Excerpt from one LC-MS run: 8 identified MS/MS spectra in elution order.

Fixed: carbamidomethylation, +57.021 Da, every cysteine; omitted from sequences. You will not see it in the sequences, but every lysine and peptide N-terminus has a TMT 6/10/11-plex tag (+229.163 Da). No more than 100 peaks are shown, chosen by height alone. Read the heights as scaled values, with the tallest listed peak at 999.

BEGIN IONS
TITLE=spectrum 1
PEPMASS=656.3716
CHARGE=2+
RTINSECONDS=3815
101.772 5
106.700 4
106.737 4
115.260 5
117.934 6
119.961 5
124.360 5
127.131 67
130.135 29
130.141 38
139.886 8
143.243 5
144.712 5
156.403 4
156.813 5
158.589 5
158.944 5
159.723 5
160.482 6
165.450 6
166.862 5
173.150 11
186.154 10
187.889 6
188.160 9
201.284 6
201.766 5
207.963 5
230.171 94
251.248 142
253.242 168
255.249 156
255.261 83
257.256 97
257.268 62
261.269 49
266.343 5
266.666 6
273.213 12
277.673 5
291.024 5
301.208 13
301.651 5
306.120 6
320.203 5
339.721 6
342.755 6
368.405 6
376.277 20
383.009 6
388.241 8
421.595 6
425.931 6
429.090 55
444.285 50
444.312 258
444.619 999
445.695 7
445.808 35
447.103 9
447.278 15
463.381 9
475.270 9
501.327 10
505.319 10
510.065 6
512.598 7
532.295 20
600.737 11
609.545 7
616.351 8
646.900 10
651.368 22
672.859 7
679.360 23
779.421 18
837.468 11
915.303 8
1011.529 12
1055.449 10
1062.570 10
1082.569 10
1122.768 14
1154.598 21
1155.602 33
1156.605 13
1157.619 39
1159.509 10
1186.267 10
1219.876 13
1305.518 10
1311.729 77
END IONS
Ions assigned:
376.277 y1 +K
505.319 y2 +E
837.468 y5 +GFQ
1011.529 y7 +SS
301.208 b1 +A
388.241 b2 +S
475.270 b3 +S
532.295 b4 +G
679.360 b5 +F
616.351 y3-17
273.213 a1
447.278 a3
651.368 a5
1311.729 precursor
230.171 cleaved tag
127.131 reporter ion
130.135 reporter ion
130.141 reporter ion
Sequence: ASSGFQEK
P(correct): 0.90
Formula: C52[13C]8H96N12[15N]2O18
Monoisotopic mass: 1310.7236 Da
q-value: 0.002
Precursor neutral mass: 1310.729 Da

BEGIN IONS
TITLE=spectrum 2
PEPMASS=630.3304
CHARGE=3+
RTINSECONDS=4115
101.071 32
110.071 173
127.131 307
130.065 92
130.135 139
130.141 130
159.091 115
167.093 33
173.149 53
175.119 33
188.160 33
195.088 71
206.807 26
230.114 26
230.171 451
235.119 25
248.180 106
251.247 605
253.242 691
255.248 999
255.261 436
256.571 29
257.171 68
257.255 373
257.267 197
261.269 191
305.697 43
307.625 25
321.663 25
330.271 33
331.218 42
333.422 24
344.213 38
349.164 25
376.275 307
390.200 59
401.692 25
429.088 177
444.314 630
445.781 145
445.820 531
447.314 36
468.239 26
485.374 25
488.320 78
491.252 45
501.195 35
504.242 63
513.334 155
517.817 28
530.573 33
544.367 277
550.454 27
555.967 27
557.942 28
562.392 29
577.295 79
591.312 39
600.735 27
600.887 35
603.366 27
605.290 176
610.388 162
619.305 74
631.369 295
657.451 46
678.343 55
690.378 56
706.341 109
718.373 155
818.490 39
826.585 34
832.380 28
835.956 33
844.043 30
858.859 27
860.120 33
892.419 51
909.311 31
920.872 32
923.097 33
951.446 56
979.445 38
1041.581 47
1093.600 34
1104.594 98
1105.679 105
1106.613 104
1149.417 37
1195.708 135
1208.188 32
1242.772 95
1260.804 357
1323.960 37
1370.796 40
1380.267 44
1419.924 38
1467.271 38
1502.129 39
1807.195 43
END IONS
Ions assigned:
376.275 y1 +K
513.334 y2 +H
257.171 y2^2
610.388 y3 +P
305.697 y3^2
331.218 b1 +T
491.252 b2 +C
619.305 b3 +Q
706.341 b4 +S
892.419 b5 +W
979.445 b6 +S
591.312 a3
678.343 a4
101.071 Q immonium
110.071 H immonium
159.091 W immonium
230.171 cleaved tag
127.131 reporter ion
130.135 reporter ion
130.141 reporter ion
Sequence: TCQSWSAQTPHK
P(correct): 0.90
Formula: C76[13C]8H131N21[15N]2O24S
Monoisotopic mass: 1887.9667 Da
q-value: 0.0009
Precursor neutral mass: 1887.969 Da

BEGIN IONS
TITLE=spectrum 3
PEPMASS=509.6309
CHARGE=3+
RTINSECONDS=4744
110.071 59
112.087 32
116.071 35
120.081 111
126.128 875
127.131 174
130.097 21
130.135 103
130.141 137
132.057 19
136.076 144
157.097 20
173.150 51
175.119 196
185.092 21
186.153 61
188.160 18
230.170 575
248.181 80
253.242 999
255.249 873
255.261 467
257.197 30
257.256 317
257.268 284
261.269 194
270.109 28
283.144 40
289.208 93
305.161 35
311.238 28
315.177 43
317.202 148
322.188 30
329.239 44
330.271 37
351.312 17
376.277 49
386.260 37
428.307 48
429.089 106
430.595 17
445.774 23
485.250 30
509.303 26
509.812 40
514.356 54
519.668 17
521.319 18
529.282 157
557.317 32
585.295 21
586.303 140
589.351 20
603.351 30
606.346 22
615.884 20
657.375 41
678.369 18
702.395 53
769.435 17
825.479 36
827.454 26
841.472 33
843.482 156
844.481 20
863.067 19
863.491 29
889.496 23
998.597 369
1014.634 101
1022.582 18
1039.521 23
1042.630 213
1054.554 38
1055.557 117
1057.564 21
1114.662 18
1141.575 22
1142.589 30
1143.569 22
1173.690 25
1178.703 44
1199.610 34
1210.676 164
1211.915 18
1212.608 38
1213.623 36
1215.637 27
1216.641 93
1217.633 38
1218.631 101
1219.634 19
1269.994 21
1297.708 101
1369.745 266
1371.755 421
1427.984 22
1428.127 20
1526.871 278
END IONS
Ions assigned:
175.119 y1 +R
322.188 y2 +F
485.250 y3 +Y
998.597 y6 +GVK
557.317 y7^2 +D
1210.676 y8 +P
317.202 b1 +S
529.282 b3 +PD
586.303 b4 +G
1042.630 b6 +VK
603.351 b7^2 +Y
305.161 y2-17
825.479 y4-17
289.208 a1
386.260 a2
1014.634 a6
1526.871 precursor
270.109 internal-PDG
514.356 internal-GVK
889.496 internal-PDGVKY
112.087 R-17 immonium
120.081 F immonium
136.076 Y immonium
230.170 cleaved tag
126.128 reporter ion
127.131 reporter ion
130.135 reporter ion
130.141 reporter ion
Sequence: SPDGVKYFR
P(correct): 0.99
Formula: C65[13C]8H113N15[15N]2O18
Monoisotopic mass: 1525.8659 Da
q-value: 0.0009
Precursor neutral mass: 1525.871 Da

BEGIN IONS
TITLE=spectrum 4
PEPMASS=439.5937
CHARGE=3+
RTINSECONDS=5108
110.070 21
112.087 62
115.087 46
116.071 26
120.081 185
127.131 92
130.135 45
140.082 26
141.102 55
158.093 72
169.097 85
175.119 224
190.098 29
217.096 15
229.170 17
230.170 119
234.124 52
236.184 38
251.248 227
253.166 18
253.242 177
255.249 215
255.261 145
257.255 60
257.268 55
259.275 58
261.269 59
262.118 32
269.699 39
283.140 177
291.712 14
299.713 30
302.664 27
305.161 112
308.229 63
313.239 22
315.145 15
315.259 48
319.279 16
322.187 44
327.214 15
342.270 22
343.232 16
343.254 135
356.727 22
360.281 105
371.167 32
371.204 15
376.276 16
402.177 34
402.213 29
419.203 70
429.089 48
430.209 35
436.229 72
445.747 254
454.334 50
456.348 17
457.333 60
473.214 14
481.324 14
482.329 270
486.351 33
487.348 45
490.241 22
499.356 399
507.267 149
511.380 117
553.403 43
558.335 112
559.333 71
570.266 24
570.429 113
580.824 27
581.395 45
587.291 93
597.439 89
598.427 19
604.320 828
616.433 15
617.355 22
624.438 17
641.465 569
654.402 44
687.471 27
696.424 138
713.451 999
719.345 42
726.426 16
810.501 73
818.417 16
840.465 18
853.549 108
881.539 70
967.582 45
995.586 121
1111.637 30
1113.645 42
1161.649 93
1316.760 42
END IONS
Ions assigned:
175.119 y1 +R
322.187 y2 +F
436.229 y3 +N
507.267 y4 +A
604.320 y5 +P
302.664 y5^2
719.345 y6 +D
818.417 y7 +V
343.254 b1 +L
499.356 b2 +R
598.427 b3 +V
299.713 b3^2
713.451 b4 +D
810.501 b5 +P
881.539 b6 +A
995.586 b7 +N
158.093 y1-17
305.161 y2-17
419.203 y3-17
490.241 y4-17
587.291 y5-17
482.329 b2-17
581.395 b3-17
696.424 b4-17
315.259 a1
570.429 a3
853.549 a6
967.582 a7
1316.760 precursor
141.102 internal-PA-28
169.097 internal-PA
234.124 internal-NF-28
262.118 internal-NF
283.140 internal-PAN
371.204 internal-RVD
430.209 internal-PANF
112.087 R-17 immonium
120.081 F immonium
230.170 cleaved tag
127.131 reporter ion
130.135 reporter ion
Sequence: LRVDPANFR
P(correct): 0.99
Formula: C56[13C]4H98N17[15N]O15
Monoisotopic mass: 1315.7564 Da
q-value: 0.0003
Precursor neutral mass: 1315.759 Da

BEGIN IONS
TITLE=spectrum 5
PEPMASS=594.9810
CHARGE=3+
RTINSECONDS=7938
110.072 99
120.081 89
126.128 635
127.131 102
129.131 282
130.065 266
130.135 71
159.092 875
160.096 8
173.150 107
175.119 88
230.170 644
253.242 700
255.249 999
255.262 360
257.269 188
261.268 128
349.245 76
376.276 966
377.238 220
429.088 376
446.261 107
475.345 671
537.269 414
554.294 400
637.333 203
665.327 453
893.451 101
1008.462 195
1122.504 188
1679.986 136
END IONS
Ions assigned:
376.276 y1 +K
475.345 y2 +V
377.238 b1 +F
537.269 b2 +C
665.327 b3 +Q
1008.462 b6 +LDD
1122.504 b7 +N
349.245 a1
637.333 a3
120.081 F immonium
159.092 W immonium
230.170 cleaved tag
126.128 reporter ion
127.131 reporter ion
129.131 reporter ion
130.135 reporter ion
160.096 W immonium M+1
Sequence: FCQLDDNWVK
P(correct): 0.99
Formula: C75[13C]8H125N17[15N]2O22S
Monoisotopic mass: 1781.9176 Da
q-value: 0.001
Precursor neutral mass: 1781.921 Da

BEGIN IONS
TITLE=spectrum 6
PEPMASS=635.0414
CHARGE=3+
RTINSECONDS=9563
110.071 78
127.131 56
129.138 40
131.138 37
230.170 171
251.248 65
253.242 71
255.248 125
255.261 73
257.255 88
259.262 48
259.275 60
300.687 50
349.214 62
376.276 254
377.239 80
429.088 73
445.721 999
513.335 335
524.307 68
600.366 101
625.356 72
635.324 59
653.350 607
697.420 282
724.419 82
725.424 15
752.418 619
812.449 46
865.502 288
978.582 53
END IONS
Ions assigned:
376.276 y1 +K
513.335 y2 +H
600.366 y3 +S
300.687 y3^2
697.420 y4 +P
349.214 y4^2
812.449 y5 +D
377.239 b1 +F
524.307 b2 +F
653.350 b3 +E
752.418 b4 +V
865.502 b5 +I
978.582 b6 +L
625.356 a3
724.419 a4
110.071 H immonium
230.170 cleaved tag
127.131 reporter ion
129.138 reporter ion
131.138 reporter ion
725.424 a4 M+1
Sequence: FFEVILIDPSHK
P(correct): 0.99
Formula: C86[13C]8H145N17[15N]2O22
Monoisotopic mass: 1902.1021 Da
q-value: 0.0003
Precursor neutral mass: 1902.102 Da

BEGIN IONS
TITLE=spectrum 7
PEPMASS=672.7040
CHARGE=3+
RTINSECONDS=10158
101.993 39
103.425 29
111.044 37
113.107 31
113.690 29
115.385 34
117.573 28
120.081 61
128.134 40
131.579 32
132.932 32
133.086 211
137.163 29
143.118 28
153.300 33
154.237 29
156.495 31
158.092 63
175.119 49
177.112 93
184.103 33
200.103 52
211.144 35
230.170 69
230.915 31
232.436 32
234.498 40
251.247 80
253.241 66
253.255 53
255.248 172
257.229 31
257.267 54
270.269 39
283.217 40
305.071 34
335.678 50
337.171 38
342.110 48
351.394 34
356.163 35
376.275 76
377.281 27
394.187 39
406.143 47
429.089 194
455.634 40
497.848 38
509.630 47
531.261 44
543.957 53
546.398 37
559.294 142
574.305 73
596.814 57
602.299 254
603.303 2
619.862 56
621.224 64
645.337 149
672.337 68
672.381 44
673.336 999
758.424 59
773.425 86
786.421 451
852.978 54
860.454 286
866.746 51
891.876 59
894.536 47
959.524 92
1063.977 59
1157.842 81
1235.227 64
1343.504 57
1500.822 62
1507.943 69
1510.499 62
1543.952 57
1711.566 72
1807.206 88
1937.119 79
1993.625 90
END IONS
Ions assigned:
175.119 y1 +R
559.294 y5
773.425 y7 +TI
860.454 y8 +S
959.524 y9 +V
531.261 b3 +EDG
602.299 b4 +A
786.421 b6 +AI
158.092 y1-17
574.305 a4
758.424 a6
200.103 internal-GAA
230.170 cleaved tag
128.134 reporter ion
603.303 b4 M+1
Sequence: EDGAAILSAVSTIAQNAR
P(correct): 0.90
Formula: C82[13C]4H147N24[15N]O30
Monoisotopic mass: 2015.0850 Da
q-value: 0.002
Precursor neutral mass: 2015.090 Da

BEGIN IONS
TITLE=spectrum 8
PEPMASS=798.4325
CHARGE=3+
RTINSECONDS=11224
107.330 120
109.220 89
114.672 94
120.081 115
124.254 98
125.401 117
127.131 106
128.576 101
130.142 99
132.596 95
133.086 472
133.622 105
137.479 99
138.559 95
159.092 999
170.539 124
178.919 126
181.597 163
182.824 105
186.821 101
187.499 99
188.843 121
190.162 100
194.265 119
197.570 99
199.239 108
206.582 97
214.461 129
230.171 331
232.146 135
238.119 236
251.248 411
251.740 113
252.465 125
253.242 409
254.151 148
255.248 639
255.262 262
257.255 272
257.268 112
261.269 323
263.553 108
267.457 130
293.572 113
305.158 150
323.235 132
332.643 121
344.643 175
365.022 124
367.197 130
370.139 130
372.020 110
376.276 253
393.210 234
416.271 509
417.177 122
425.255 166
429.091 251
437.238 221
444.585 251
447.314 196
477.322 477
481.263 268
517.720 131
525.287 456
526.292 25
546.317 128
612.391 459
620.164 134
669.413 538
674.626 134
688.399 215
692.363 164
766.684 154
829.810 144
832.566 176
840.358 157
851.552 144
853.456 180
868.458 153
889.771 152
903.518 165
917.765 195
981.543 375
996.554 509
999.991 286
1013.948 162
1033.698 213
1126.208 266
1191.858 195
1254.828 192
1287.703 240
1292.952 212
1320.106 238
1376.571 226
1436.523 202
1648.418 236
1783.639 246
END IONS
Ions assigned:
376.276 y1 +K
477.322 y2 +T
868.458 y5 +EDF
981.543 y6 +L
416.271 b2 +SV
612.391 b4 +PV
669.413 b5 +G
996.554 b8 +PTE
254.151 internal-PVG
417.177 internal-TEW
120.081 F immonium
159.092 W immonium
230.171 cleaved tag
127.131 reporter ion
130.142 reporter ion
Sequence: SVPVGPTEWMVLEDFTK
P(correct): 0.99
Formula: C105[13C]8H175N21[15N]2O31S
Monoisotopic mass: 2392.2754 Da
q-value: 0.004
Precursor neutral mass: 2392.276 Da

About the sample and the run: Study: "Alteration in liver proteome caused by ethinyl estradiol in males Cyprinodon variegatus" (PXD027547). The sample under study is from Cyprinodon variegatus. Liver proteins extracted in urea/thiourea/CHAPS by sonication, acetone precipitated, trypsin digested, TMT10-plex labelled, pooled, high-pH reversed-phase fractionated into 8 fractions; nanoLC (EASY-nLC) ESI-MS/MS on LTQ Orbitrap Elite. Sample conditions: run type: fraction series; material: liver; sex: male; TMT mix: 5 ethinyl estradiol 100 ng/L pools and 5 solvent control (DMSO) pools; time: 7 days exposure. Enzyme: trypsin. Analysis was carried out on LTQ Orbitrap Elite.